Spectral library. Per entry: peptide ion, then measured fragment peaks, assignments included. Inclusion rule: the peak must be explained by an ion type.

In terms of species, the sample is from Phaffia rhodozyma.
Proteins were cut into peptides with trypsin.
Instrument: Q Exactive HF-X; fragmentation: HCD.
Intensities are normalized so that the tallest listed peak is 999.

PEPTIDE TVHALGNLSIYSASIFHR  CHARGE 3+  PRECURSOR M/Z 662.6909
110.0715	236	immonium H
120.0808	196	immonium F
136.0756	999	immonium Y
173.1284	330	a2
175.1188	390	y1
201.1233	208	b2
338.1822	273	b3
409.2188	258	b4
438.2397	165	b9-H2O++
459.2461	224	y3
522.3036	120	b5
572.3301	135	y4
659.3615	410	y5
693.3676	306	b7
730.3990	360	y6
806.4517	267	b8
817.4311	780	y7
875.4720	410	b9-H2O
893.4838	243	b9
980.4942	752	y8
988.5593	146	b10-H2O
1093.5837	117	y9
Reliability: high

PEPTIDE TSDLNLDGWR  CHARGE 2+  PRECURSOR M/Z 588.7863
159.0916	152	immonium W
161.0919	541	a2
171.0767	254	b2-H2O
175.1189	577	y1
189.0870	429	b2
201.1231	381	DL-CO internal
228.1344	163	LN internal
229.1187	117	DL internal
286.1035	562	b3-H2O
304.1137	635	b3
343.1606	118	DLN internal
418.2193	999	y3
533.2465	632	y4
646.3299	566	y5
760.3732	828	y6
873.4553	379	y7
988.4833	588	y8
1075.5170	143	y9
Reliability: high

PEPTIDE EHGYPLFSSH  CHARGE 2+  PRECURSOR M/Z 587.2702
110.0715	523	immonium H
120.0809	63	immonium F
136.0757	65	immonium Y
156.0767	999	y1
183.1489	63	PL-CO internal
195.0876	67	HG internal
211.1440	114	PL internal
225.0980	169	y2-H2O
239.1136	105	a2
243.1086	370	y2
249.0980	779	b2-H2O
267.1086	713	b2
306.1194	523	b3-H2O
324.1299	501	b3
330.1403	370	y3
358.1510	68	HGY internal
358.2118	97	PLF internal
445.2437	84	PLFS internal
459.1985	207	y4-H2O
469.1830	274	b4-H2O
477.2097	309	y4
487.1931	171	b4
522.7482	203	y9++
532.2764	84	PLFSS internal
578.2587	71	parent-H2O++
590.2946	77	y5
669.3353	100	y6-H2O
679.3191	62	b6-H2O
687.3456	891	y6
850.4081	96	y7
907.4301	331	y8
Reliability: high

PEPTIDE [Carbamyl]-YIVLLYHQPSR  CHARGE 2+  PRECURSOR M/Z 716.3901
136.0757	103	immonium Y
175.1189	125	y1
179.0813	233	a1
207.0763	676	b1
213.1595	101	IV internal
249.1597	90	LY-CO internal
277.1540	105	LY internal
292.1647	84	a2
320.1601	999	b2
359.2034	261	y3
419.2282	795	b3
487.2620	190	y4
507.2799	167	y8++
532.3126	326	b4
556.8140	180	y9++
624.3209	434	y5
645.3964	84	b5
787.3837	719	y6
900.4681	669	y7
1013.5522	653	y8
1112.6205	371	y9
Reliability: fairly high

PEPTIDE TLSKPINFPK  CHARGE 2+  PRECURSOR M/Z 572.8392
120.0809	231	immonium F
129.1023	581	y1-H2O
130.0864	56	y1-NH3
147.1128	93	y1
187.1440	999	a2
198.1235	100	SK-H2O internal
215.1389	294	b2
216.1340	460	SK internal
226.1548	77	y2-H2O
244.1653	473	y2
302.1712	56	b3
325.1867	109	PIN internal
358.2097	42	y6++
391.2346	59	y3
422.2576	47	y7++
465.7735	95	y8++
472.2555	125	PINF internal
505.2766	82	y4
522.3133	42	y9++
563.8389	45	parent-H2O++
715.4131	848	y6
843.5066	87	y7
901.5078	56	b8
930.5403	420	y8
Reliability: high

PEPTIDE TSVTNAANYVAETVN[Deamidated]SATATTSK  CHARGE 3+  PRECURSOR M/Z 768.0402
129.1022	85	y1-H2O
136.0757	360	immonium Y
171.0765	71	b2-H2O
173.1282	148	VT-CO internal
189.0871	143	b2
201.0864	170	AE internal
201.1231	83	VT internal
270.1440	162	b3-H2O
284.1238	251	AET-H2O internal
302.1345	75	AET internal
335.1917	102	y3
436.2396	166	y4
507.2762	67	y5
608.3228	108	y6
679.3624	122	y7
759.3654	120	b8
766.3927	158	y8
863.4082	75	y9-H2O
864.4073	79	y9-H2O isotope
881.4204	999	y9
922.4227	154	b9
980.4863	214	y10
981.4880	217	y10 isotope
1081.5374	115	y11
1263.6025	87	y13-H2O
1281.6089	92	y13
1282.6187	134	y13 isotope
Reliability: high